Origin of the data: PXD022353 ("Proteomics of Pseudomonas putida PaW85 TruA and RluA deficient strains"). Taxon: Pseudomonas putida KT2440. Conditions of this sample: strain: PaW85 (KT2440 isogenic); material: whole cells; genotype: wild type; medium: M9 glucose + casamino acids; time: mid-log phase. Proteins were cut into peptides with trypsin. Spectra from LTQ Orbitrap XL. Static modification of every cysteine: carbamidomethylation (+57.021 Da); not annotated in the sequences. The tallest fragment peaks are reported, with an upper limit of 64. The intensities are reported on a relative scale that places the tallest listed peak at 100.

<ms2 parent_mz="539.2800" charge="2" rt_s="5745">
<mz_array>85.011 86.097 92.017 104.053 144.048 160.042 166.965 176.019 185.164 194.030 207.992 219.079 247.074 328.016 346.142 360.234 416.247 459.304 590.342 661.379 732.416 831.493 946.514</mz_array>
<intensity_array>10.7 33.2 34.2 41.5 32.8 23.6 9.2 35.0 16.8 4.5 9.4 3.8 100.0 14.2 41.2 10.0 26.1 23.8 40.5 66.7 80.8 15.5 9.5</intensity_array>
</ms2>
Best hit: MDVAAMVGRK, 99%
Molecular formula: C44H80N14O13S2
Theoretical neutral mass: 1076.5471 Da
Precursor error: -1.5 ppm
Matched intensity: 67%
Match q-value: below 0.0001
Residues the ladder does not order: G8-K10
Annotation:
ion	m/z
b2	247.07
y7	732.42
y6	661.38
M immonium	104.05
b3	346.14
y5	590.34
y8++	416.25
y4	459.30
y8	831.49
y3	360.23
y9	946.51
a2	219.08